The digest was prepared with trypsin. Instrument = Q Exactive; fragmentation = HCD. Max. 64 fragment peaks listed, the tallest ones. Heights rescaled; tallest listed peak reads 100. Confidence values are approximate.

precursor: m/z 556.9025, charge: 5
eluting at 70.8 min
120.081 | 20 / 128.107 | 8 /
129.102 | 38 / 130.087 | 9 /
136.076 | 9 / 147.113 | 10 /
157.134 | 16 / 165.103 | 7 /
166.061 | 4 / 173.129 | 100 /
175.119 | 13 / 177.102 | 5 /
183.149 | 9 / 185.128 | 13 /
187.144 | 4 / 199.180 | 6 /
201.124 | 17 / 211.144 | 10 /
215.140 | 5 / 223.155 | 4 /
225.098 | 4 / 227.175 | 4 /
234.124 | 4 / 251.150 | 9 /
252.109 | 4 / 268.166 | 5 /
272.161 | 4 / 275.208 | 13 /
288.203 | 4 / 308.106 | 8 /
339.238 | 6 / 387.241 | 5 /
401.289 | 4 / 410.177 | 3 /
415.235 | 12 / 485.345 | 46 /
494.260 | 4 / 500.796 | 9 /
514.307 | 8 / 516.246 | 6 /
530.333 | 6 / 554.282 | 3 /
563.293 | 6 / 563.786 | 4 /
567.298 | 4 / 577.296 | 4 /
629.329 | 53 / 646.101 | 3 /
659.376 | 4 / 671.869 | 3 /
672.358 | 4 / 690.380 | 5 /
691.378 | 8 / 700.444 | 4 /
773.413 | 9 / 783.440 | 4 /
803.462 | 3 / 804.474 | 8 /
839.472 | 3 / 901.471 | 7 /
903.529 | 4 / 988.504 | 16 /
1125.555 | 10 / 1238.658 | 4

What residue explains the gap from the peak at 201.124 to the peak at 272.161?
For a gap of 71.037, the match is alanine (A), with residue mass 71.037.

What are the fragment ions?
175.119 (y1 +R); 288.203 (y2 +I); 401.289 (y3 +I); 530.333 (y4 +E); 659.376 (y5 +E); 773.413 (y6 +N); 901.471 (y7 +Q); 988.504 (y8 +S); 1125.555 (y9 +H); 563.293 (y9^2); 1238.658 (y10 +I); 783.440 (y13^2 +TLI); 201.124 (b2 +SL); 272.161 (b3 +A); 554.282 (y9-H2O^2); 173.129 (a2)

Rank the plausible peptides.
SLALLHNQGSGHTLIIHSQNEEIIR, probability 0.99

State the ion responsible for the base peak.
What appears at m/z 173.129 is a2, namely the first 2 residues (SL), charge 1+, minus CO.

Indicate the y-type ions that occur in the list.
y1, y2, y3, y4, y5, y6, y7, y8, y9, y10 and y13.

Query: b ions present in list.
b2 and b3.